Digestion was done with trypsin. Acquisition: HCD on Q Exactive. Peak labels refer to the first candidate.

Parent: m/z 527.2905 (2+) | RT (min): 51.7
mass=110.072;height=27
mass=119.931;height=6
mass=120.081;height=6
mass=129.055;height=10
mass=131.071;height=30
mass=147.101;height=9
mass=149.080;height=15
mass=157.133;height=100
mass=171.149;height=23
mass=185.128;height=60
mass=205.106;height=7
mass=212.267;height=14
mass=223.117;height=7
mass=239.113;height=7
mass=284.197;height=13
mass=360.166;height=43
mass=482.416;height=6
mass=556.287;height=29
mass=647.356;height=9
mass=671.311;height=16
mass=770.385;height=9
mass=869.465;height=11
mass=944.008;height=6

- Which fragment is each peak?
  a2 157.13 | b2 185.13 | y3 360.17 | y5 556.29 | imm H 110.07 | y6 671.31 | b3 284.20 | y7 770.39 | imm F 120.08

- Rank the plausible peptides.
  AIVVDPVHGF
Match confidence: 0.99

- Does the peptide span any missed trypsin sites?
  It has none.